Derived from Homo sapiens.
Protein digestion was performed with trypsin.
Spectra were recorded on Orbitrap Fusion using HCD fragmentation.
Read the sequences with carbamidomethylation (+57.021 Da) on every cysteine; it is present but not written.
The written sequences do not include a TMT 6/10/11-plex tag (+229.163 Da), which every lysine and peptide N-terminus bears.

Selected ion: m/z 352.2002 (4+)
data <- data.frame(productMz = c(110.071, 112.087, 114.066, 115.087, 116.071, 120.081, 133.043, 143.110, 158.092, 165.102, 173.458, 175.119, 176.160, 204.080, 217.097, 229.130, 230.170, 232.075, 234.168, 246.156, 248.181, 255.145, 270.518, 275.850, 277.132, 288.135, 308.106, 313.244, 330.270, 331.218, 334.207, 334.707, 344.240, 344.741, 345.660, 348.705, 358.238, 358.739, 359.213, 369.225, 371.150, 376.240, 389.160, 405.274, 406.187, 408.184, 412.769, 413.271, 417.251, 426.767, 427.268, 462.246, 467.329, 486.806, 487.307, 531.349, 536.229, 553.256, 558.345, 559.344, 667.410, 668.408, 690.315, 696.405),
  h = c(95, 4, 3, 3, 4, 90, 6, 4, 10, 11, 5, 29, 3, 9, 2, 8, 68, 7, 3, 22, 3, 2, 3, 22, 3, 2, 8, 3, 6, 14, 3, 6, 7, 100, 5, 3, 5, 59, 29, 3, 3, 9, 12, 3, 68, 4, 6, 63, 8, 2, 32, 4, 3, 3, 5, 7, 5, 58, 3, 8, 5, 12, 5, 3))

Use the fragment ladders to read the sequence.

The neutral mass is 1404.772 Da for the 4+ precursor at m/z 352.2002.

y series, read from the C-terminus, beginning at water plus a proton (19.018):
y1 175.119: +156.101 = R
y2 246.156: +71.037 = A
y3 406.187: +160.031 = C(+57.02)
y4 553.256: +147.069 = F
y5 690.315: +137.059 = H
Interval from the last y ion to the full peptide (MH+): 715.46 = a gap consistent with E + K(+229.16), after taking off the terminal +229.16

These steps get as far as <gap 715.46>HFCAR, leaving the gaps open.

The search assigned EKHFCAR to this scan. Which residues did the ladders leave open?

715.46 Da is (tmt)-EK(tmt), whose residues add up to 715.463.
Total: 1404.770 Da calculated, 1404.772 Da from the precursor.

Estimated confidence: 0.99
Fragment matches: 110.071 [imm(H)], 112.087 [imm(R-NH3)], 120.081 [imm(F)], 133.043 [imm(C(cam))], 158.092 [y1-NH3], 175.119 [y1], 204.080 [internal CA-CO], 229.130 [y2-NH3], 230.170 [intact tag], 232.075 [internal CA], 246.156 [y2], 277.132 [y4^2], 308.106 [internal FC], 331.218 [a1], 334.207 [b4^3], 345.660 [y5^2], 358.739 [b2^2], 359.213 [b1], 389.160 [y3-NH3], 406.187 [y3], 427.268 [b3^2], 536.229 [y4-NH3], 553.256 [y4], 690.315 [y5]